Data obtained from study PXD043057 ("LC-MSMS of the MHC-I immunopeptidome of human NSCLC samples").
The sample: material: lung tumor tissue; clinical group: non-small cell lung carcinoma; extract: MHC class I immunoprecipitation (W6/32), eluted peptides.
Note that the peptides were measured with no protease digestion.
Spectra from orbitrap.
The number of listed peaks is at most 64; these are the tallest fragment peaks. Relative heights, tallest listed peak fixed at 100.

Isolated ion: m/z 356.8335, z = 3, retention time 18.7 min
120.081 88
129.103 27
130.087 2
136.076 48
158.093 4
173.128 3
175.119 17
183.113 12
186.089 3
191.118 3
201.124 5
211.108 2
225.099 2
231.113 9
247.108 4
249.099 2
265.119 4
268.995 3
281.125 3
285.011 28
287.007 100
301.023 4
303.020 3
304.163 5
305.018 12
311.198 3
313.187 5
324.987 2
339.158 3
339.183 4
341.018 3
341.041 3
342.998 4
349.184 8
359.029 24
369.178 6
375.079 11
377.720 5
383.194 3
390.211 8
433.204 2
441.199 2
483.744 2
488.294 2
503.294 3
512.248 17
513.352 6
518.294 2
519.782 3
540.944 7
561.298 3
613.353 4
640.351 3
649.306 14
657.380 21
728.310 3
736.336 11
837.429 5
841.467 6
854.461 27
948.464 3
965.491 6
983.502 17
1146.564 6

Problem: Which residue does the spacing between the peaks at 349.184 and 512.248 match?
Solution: With a residue mass of 163.063, tyrosine (Y) matches the gap of 163.064.

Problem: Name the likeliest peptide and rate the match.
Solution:
* FANSHYSSR | very high, 99%

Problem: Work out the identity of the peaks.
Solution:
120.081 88 imm F
129.103 27 n/a
130.087 2 n/a
136.076 48 imm Y
158.093 4 y1-17
173.128 3 n/a
175.119 17 y1
183.113 12 n/a
186.089 3 n/a
191.118 3 a2
201.124 5 n/a
211.108 2 n/a
225.099 2 n/a
231.113 9 n/a
247.108 4 n/a
249.099 2 n/a
265.119 4 n/a
268.995 3 n/a
281.125 3 n/a
285.011 28 n/a
287.007 100 n/a
301.023 4 n/a
303.020 3 n/a
304.163 5 n/a
305.018 12 n/a
311.198 3 n/a
313.187 5 n/a
324.987 2 n/a
339.158 3 n/a
339.183 4 n/a
341.018 3 n/a
341.041 3 n/a
342.998 4 n/a
349.184 8 y3
359.029 24 n/a
369.178 6 n/a
375.079 11 n/a
377.720 5 n/a
383.194 3 n/a
390.211 8 n/a
433.204 2 n/a
441.199 2 n/a
483.744 2 n/a
488.294 2 n/a
503.294 3 n/a
512.248 17 y4
513.352 6 n/a
518.294 2 n/a
519.782 3 n/a
540.944 7 n/a
561.298 3 n/a
613.353 4 n/a
640.351 3 n/a
649.306 14 y5
657.380 21 n/a
728.310 3 n/a
736.336 11 y6
837.429 5 n/a
841.467 6 n/a
854.461 27 n/a
948.464 3 n/a
965.491 6 n/a
983.502 17 n/a
1146.564 6 n/a
Probable second peptide in the scan: EFYEHRKEER (4+, m/z 356.42): 304.163 [y2] | 433.204 [y3] | 561.298 [y4] | 854.461 [y6] | 983.502 [y7] | 1146.564 [y8]